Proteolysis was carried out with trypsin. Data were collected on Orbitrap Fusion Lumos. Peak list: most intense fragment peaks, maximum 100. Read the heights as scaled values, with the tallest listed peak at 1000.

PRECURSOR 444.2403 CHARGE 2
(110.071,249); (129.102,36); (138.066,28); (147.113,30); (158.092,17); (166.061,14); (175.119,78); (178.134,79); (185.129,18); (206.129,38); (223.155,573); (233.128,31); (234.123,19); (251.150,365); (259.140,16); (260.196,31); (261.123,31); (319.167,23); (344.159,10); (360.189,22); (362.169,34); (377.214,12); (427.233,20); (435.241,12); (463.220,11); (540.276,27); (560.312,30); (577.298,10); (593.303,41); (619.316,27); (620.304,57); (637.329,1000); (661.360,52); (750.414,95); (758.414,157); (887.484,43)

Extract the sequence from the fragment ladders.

The uncharged mass of the precursor at m/z 444.2403 (2+) is 886.466 Da.

y ladder from the C-terminus, baseline water + proton = 19.018:
y1 175.119: +156.101 = R
y3 377.214: +202.095 = possibly A + M, or T + T (order not shown)
y4 540.276: +163.062 = Y
y5 637.329: +97.053 = P
y6 750.414: +113.085 = L/I
The gap from the last y ion to the whole peptide (MH+) is 137.06, which corresponds to H

What the steps support is HLPY(202.095 Da)R; they leave the rest open. Read L as L or I.

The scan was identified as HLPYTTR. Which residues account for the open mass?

Gap 202.095 -> TT (202.095)
Whole peptide: calculated 886.466 Da, measured 886.466.

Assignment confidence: 99%
Explained peaks: y1 = 175.119 | y3 = 377.214 | y4 = 540.276 | y5 = 637.329 | y5²⁺ = 319.167 | y6 = 750.414 | b2 = 251.150 | y1-NH3 = 158.092 | y2-NH3 = 259.140 | y3-NH3 = 360.189 | y5-H2O = 619.316 | y5-NH3 = 620.304 | a2 = 223.155 | internal PY-CO = 233.128 | internal PY = 261.123 | internal PYT-H2O = 344.159 | internal PYT = 362.169 | internal PYTT = 463.220 | Imm-H = 110.071